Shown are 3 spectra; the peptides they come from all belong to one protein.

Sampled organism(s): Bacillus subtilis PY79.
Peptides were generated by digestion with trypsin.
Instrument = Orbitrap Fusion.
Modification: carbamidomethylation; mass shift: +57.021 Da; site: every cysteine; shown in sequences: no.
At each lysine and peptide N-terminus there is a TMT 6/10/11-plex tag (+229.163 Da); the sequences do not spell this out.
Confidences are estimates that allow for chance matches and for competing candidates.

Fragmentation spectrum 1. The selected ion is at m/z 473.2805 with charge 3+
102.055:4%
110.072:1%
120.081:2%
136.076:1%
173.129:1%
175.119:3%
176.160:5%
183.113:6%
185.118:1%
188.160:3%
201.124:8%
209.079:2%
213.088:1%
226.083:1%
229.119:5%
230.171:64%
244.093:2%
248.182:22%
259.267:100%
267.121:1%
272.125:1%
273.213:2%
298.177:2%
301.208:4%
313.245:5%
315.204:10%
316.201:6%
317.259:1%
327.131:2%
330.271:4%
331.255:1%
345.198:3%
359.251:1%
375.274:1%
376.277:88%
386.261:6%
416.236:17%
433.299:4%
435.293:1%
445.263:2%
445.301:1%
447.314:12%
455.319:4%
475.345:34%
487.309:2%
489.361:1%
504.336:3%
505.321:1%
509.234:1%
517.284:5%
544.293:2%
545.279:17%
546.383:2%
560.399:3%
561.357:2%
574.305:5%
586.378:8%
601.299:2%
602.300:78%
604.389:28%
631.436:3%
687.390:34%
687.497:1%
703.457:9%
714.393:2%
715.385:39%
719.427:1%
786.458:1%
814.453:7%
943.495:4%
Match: ADEGIVEVK
Est. probability: 99%
What each peak is:
Imm-E	102.06
int. VE-28	201.12
int. VE	229.12
cleaved tag	230.17
a1	273.21
b1	301.21
y1-17	359.25
y1	376.28
b2	416.24
y2	475.35
a3	517.28
b3	545.28
a4	574.31
y3-18	586.38
b4	602.30
y3	604.39
a5	687.39
y4	703.46
b5	715.39
a6	786.46
b6	814.45
b7	943.50

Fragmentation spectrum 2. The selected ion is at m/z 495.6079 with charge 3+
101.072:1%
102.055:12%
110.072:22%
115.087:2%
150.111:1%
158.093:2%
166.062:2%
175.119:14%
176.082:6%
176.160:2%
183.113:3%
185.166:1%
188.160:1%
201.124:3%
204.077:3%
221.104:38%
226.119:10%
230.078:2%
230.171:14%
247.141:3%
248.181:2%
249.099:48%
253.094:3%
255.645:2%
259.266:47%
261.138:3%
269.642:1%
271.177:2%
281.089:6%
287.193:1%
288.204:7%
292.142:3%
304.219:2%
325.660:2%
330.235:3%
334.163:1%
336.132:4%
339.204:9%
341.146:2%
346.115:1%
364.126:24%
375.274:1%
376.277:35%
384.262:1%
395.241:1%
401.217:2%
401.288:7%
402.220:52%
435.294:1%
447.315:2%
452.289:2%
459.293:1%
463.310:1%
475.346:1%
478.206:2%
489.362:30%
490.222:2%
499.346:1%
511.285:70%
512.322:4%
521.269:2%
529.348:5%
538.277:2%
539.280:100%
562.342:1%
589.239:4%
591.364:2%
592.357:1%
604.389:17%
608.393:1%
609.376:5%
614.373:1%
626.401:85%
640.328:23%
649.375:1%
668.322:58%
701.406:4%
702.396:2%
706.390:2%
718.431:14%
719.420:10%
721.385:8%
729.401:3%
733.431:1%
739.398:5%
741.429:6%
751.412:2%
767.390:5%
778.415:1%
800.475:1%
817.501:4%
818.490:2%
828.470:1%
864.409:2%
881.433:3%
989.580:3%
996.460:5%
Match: GDHEVNDIK
Est. probability: 99%
What each peak is:
Imm-E	102.06
Imm-H	110.07
int. ND	230.08
cleaved tag	230.17
int. DH	253.09
b3-18^2	261.14
b1	287.19
b4-18^2	325.66
y1	376.28
b2	402.22
y2	489.36
b7-17^2	490.22
a3	511.29
b3-18	521.27
b3	539.28
y3	604.39
a4	640.33
b4	668.32
y4-17	701.41
y4	718.43
a5	739.40
b5	767.39
y5-17	800.48
y5	817.50
b6-17	864.41
b6	881.43
b7	996.46

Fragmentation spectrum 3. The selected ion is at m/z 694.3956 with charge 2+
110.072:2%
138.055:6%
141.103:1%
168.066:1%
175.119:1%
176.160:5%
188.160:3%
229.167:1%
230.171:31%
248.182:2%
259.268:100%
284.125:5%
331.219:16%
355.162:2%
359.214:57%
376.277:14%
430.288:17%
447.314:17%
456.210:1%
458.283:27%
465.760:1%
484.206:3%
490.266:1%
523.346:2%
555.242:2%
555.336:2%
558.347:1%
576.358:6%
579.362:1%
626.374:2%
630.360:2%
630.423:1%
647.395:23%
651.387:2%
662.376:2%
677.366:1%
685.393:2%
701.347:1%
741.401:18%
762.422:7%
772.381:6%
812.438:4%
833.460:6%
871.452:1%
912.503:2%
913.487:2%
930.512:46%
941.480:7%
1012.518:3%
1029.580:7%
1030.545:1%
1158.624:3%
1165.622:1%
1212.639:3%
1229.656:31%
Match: EVPADAEAK
Est. probability: 99%
What each peak is:
cleaved tag	230.17
int. PAD	284.13
a1	331.22
int. PADA	355.16
b1	359.21
y1	376.28
a2	430.29
y2	447.31
b2	458.28
y7^2	465.76
int. PADAE	484.21
int. PADAEA	555.24
b3	555.34
y3-18	558.35
y3	576.36
b4	626.37
y4	647.40
prec-18^2	685.39
b5	741.40
y5	762.42
b6	812.44
y6	833.46
y7-18	912.50
y7-17	913.49
y7	930.51
b7	941.48
b8	1012.52
y8	1029.58

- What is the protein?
  Proline--tRNA ligase (proS, O31755).

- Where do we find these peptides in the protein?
  EVPADAEAK (13-21), GDHEVNDIK (296-304), ADEGIVEVK (534-542).

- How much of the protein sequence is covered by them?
  Coverage by residue: 27 of 564 (5%).